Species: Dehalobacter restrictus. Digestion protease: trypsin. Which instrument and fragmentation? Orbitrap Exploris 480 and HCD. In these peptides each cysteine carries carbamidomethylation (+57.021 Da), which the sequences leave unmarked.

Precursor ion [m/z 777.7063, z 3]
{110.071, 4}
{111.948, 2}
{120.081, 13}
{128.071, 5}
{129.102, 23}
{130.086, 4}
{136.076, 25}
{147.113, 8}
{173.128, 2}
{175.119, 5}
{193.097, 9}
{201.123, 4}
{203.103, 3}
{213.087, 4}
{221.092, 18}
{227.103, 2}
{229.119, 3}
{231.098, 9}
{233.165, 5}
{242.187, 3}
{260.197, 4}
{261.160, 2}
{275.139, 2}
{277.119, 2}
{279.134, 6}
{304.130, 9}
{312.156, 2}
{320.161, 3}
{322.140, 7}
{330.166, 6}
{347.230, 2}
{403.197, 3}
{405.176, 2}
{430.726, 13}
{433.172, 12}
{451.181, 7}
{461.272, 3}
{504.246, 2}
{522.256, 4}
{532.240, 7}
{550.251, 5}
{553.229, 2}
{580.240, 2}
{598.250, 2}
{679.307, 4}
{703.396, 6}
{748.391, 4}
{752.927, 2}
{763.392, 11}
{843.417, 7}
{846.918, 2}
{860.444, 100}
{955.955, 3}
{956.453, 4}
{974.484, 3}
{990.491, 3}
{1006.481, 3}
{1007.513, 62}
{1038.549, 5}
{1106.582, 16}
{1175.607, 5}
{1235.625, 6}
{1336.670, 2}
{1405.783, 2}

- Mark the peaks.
  y1 +K = 147.113, y2 +L = 260.197, y3 +S = 347.230, y4 +N = 461.272, y9 = 1038.549, y10 +H = 1175.607, y15++ = 846.918, y17++ +SM = 955.955, y18++ +T = 1006.481, b2 +YG = 221.092, b3 +V = 320.161, y1-H2O = 129.102, y1-NH3 = 130.086, y2-H2O = 242.187, y18-CH4SO++ = 974.484, b4-H2O = 403.197, a2 = 193.097, internal-EFIN = 504.246, immonium H = 110.071, immonium F = 120.081, immonium Y = 136.076, y17++ 13C = 956.453

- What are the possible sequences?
  1) YGVTSMLDM[+15.9949]AAHSTEFINSLK | 0.90
2) YGVTSM[+15.9949]LDMAAHSTEFINSLK | 0.10
The fragments leave the site open.

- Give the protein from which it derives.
  Amidohydrolase family protein (GQ588_06805, A0A857DLQ2), residues 13 to 33.

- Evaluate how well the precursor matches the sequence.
  Theoretical m/z = 777.7047, thus error = +2.1 ppm.

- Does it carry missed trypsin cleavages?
  None were missed.